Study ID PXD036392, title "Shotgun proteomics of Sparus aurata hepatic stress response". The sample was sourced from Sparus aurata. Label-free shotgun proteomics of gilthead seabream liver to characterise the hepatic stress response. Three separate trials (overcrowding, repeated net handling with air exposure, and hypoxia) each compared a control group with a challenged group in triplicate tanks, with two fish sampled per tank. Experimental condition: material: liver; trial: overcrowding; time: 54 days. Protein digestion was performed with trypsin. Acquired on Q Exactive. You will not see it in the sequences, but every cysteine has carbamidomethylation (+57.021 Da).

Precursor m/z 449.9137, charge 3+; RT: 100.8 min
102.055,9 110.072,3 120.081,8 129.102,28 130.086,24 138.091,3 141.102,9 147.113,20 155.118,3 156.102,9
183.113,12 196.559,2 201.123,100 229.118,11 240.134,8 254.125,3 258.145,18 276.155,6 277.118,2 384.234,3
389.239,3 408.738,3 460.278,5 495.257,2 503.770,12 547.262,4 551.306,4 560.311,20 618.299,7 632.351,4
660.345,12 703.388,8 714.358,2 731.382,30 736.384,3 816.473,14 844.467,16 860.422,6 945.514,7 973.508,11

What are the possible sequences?
DLLNRFEALEK
ID confidence: near certain, 99%

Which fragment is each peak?
201.123 a2; 129.102 y1-H2O; 130.086 y1-NH3; 147.113 y1; 560.311 y9^2; 258.145 y2-H2O; 503.770 y8^2; 229.118 b2; 102.055 imm E; 120.081 imm F; 276.155 y2; 460.278 y4; 551.306 y9-H2O^2; 547.262 int NRFE; 384.234 int LNR; 736.384 y6; 389.239 y3; 495.257 y8-NH3^2; 277.118 int FE

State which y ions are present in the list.
y1, y2, y3, y4, y6, y8 and y9.

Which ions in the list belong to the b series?
b2.

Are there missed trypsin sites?
Total missed: 1 (after R5).